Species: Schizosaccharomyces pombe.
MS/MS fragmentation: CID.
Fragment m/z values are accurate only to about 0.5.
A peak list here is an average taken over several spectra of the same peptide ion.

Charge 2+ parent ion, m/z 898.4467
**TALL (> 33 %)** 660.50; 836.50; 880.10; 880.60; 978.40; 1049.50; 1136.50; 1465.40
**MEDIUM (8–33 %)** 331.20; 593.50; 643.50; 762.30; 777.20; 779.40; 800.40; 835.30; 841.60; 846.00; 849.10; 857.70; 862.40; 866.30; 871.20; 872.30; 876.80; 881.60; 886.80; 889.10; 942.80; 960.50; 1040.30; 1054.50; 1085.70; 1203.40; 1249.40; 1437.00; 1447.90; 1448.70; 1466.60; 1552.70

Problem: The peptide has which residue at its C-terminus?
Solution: Lysine, i.e. K.

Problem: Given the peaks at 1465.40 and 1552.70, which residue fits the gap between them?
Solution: Observed 87.30, residue mass 87.03, matched to serine (S).

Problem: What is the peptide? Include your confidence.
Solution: FVNDAISAAANEYVSPK (confidence 0.99)

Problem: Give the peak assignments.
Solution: 331.20: y3+, 593.50: y5+, 660.50: b6+, 800.40: b8-H2O+, 836.50: y7+, 960.50: b10+, 978.40: y9+, 1049.50: y10+, 1136.50: y11+, 1203.40: b12+, 1249.40: y12+, 1448.70: b14-NH3+, 1465.40: b14+, 1466.60: b14+ 13C, 1552.70: b15+

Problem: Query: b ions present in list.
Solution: b6, b10, b12, b14 and b15.